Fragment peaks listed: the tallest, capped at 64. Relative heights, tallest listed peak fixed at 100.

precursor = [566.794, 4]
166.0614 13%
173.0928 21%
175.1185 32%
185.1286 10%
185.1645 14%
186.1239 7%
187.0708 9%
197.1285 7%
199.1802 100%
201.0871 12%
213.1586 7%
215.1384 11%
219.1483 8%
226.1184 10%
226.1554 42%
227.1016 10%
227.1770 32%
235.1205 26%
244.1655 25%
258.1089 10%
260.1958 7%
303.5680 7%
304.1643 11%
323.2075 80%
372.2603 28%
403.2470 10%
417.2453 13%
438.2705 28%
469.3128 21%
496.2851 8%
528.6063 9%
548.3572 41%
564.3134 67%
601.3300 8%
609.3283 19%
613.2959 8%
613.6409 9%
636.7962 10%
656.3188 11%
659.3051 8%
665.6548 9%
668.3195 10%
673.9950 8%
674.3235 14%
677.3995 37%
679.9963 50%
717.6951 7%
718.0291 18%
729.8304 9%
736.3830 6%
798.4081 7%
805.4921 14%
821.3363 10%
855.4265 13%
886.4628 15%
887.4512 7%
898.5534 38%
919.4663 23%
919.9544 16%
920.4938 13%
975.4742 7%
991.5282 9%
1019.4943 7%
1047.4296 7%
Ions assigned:
175.1185  y1
304.1643  y2
417.2453  y3
564.3134  y4
677.3995  y5
805.4921  y6
403.2470  y6^2
496.2851  y8^2
798.4081  y14^2
855.4265  y15^2
919.4663  y17^2
613.2959  y17^3
656.3188  y18^3
1019.4943  y19^2
679.9963  y19^3
717.6951  y20^3
227.1770  b2
975.4742  y18-NH3^2
199.1802  a2
258.1089  AEG internal
718.0291  y20^3 M+1
Shortlist: {"IIAEGANGPTTPEADKIFLER + a sodium ion in place of a proton (+21.982 Da) (site open)": 0.90}
Species: Bos taurus

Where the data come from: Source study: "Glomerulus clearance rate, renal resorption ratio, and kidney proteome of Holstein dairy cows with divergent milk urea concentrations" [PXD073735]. The sample comes from Bos taurus. Sample details: strain: German Holstein; material: kidney cortex and medulla; medium: total mixed ration, 15% crude protein. Proteolysis: trypsin. Mass spectrometer: Q Exactive HF.